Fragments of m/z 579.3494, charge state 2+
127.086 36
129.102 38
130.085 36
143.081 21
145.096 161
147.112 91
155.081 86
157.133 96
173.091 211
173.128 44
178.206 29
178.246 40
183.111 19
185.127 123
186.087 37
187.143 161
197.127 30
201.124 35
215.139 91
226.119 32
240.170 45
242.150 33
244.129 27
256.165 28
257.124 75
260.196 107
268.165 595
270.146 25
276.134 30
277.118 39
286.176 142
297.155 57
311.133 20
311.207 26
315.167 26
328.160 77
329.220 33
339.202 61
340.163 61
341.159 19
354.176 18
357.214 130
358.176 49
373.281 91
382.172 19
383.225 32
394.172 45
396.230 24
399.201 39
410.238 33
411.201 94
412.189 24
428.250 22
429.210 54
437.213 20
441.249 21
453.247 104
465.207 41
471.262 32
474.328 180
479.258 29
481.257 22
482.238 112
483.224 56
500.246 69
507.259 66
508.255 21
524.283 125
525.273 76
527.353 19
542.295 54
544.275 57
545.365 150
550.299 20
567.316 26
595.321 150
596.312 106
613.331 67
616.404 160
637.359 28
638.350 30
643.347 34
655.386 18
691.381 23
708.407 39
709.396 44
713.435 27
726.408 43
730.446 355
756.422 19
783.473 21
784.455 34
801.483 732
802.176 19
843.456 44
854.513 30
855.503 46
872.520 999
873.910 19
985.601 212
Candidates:
- ATIAANAATIIK (99%)
PTMs: none
Theoretical neutral mass: 1156.6816 Da
Mass error: +2.3 ppm
Share of listed intensity explained: 72%
Bonds covered: 10 of 11
Peptide ends: one end was not made by the enzyme
Peak labels:
| m/z | ion |
|---|---|
| 129.102 | y1-H2O |
| 130.085 | y1-NH3 |
| 143.081 | internal AA |
| 145.096 | a2 |
| 147.112 | y1 |
| 155.081 | b2-H2O |
| 157.133 | internal IA-CO |
| 173.091 | b2 |
| 185.127 | internal IA |
| 186.087 | internal AN |
| 187.143 | internal TI-CO |
| 197.127 | internal TI-H2O |
| 215.139 | internal TI |
| 226.119 | internal AAT-H2O |
| 244.129 | internal AAT |
| 256.165 | internal IAA |
| 257.124 | internal AAN |
| 260.196 | y2 |
| 268.165 | b3-H2O |
| 286.176 | b3 |
| 328.160 | internal AANA |
| 329.220 | a4 |
| 339.202 | b4-H2O |
| 357.214 | b4 |
| 373.281 | y3 |
| 410.238 | b5-H2O |
| 428.250 | b5 |
| 474.328 | y4 |
| 524.283 | b6-H2O |
| 527.353 | y5-H2O |
| 542.295 | b6 |
| 545.365 | y5 |
| 595.321 | b7-H2O |
| 613.331 | b7 |
| 616.404 | y6 |
| 730.446 | y7 |
| 783.473 | y8-H2O |
| 784.455 | y8-NH3 |
| 801.483 | y8 |
| 854.513 | y9-H2O |
| 872.520 | y9 |
| 985.601 | y10 |

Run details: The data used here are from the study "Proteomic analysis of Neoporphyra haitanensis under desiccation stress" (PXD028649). The sample under study is from Pyropia haitanensis. Experimental condition: material: thalli; treatment: desiccation to 5% relative water content. Cleavage enzyme: trypsin. Tandem mass spectra were obtained on Orbitrap Fusion Lumos by means of HCD fragmentation.